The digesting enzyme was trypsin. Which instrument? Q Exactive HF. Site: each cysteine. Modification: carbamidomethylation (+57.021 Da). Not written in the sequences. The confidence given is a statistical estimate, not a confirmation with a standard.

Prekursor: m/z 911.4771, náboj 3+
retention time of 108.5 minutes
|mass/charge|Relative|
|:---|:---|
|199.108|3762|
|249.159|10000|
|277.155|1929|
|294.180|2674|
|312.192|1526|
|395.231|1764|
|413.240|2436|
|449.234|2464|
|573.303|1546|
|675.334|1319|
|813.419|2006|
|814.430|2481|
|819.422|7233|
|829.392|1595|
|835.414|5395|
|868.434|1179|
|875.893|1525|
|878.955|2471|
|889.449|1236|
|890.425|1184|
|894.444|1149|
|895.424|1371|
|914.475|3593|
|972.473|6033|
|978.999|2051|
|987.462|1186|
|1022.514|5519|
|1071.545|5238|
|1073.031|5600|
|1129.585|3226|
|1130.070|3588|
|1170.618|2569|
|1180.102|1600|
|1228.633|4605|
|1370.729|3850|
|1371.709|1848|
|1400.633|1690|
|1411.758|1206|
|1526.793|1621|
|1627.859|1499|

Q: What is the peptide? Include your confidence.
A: YIPTLTSEAETGVSLVVHGETVSSQK [0.90]

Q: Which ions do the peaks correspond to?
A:
199.11: internal-PT
249.16: a2
277.16: b2
294.18: internal-IPT-H2O
312.19: internal-IPT
413.24: internal-PTLT
449.23: y4
814.43: y16(2+)
819.42: y24(3+)
835.41: y8
878.96: y17(2+)
914.48: y18(2+)
972.47: y9
979.00: y19(2+)
1022.51: y20(2+)
1071.55: y10
1073.03: y21(2+)
1129.59: y22(2+)
1170.62: y11
1180.10: y23(2+)
1228.63: y24(2+)
1370.73: y13
1526.79: y15
1627.86: y16